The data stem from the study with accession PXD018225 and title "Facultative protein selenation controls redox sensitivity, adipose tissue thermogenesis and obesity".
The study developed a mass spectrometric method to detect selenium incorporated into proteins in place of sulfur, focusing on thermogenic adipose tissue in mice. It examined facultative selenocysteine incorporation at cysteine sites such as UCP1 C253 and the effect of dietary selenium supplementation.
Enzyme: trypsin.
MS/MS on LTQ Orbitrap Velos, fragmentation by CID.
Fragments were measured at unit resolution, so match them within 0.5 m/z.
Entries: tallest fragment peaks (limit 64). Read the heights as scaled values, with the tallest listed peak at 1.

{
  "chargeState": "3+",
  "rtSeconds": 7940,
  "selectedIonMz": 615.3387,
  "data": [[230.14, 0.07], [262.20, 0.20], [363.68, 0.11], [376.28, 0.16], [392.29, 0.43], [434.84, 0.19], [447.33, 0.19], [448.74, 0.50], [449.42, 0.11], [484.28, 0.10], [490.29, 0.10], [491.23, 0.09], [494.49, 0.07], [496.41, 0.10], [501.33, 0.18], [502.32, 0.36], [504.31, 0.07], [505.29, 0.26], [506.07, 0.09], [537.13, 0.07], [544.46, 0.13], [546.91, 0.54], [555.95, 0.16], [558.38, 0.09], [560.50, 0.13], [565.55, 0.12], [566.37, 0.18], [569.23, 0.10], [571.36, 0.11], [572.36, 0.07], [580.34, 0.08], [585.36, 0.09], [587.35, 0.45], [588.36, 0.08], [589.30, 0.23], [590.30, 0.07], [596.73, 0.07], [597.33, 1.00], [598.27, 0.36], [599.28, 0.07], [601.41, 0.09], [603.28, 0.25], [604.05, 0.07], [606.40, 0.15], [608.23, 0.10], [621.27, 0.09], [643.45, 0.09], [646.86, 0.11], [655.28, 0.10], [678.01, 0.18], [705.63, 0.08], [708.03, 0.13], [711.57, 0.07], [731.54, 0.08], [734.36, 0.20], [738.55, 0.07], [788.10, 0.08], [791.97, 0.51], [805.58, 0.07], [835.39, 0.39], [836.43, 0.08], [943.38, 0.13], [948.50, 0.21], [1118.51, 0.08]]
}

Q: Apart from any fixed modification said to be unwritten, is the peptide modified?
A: Yes, this peptide has a TMT 6/10/11-plex tag on the N-terminus.

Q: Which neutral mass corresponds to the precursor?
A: The calculation (m/z − 1.00728) × 3 returns 1842.994 Da.

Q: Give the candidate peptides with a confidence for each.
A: [TMT6plex]-DLMHGLITLMLDSR [very strong]

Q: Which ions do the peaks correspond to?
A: 262.20 is y2, 490.29 is y4, 621.27 is y5, 734.36 is y6, 948.50 is y8, 1118.51 is y10, 589.30 is b3, 363.68 is b4^2, 392.29 is b5^2, 448.74 is b6^2, 505.29 is b7^2, 555.95 is b8^2, 678.01 is b10^2, 791.97 is b12^2, 571.36 is b3-H2O, 496.41 is b7-H2O^2, 546.91 is b8-H2O^2, 603.28 is y5-H2O or b9-H2O^2, 835.39 is y7 or b13^2, 590.30 is b3 13C